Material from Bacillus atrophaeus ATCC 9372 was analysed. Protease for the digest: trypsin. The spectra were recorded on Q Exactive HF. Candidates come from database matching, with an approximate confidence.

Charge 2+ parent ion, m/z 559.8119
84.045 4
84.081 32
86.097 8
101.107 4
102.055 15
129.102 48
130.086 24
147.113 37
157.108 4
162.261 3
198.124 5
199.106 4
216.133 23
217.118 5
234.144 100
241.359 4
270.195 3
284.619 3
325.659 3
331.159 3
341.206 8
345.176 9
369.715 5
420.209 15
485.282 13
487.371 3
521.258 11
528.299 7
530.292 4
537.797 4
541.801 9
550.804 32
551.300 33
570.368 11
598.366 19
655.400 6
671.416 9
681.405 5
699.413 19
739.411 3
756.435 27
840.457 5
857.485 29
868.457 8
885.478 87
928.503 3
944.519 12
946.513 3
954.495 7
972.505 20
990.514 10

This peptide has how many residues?
Length: 10 residues.

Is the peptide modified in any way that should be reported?
No.

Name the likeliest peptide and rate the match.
{"RLTNLTGESK": "very high, 99%"}

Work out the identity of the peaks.
84.045 [imm E-H2O], 84.081 [imm K-NH3], 86.097 [imm L/I], 101.107 [imm K], 102.055 [imm E], 129.102 [y1-H2O], 130.086 [y1-NH3], 147.113 [y1], 216.133 [y2-H2O], 217.118 [y2-NH3], 234.144 [y2], 270.195 [b2], 341.206 [b6-H2O++], 345.176 [y3-H2O], 369.715 [b7-H2O++], 420.209 [y4], 485.282 [b4], 521.258 [y5], 550.804 [precursor-H2O++], 551.300 [precursor-NH3++], 570.368 [a5], 598.366 [b5], 671.416 [a6], 681.405 [b6-H2O], 699.413 [b6], 739.411 [b7-NH3], 756.435 [b7], 857.485 [a8], 868.457 [b8-NH3], 885.478 [b8], 944.519 [a9], 954.495 [b9-H2O], 972.505 [b9]

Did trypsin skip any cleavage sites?
1 missed: after R1.

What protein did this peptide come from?
Citrate synthase (BATR1942_12355, A0ABM5LZZ4), residues 276 to 285.

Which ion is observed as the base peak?
m/z 234.144: y2, the last 2 residues (SK), charge 1+.

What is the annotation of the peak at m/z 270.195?
m/z 270.195: b2, the first 2 residues (RL), charge 1+.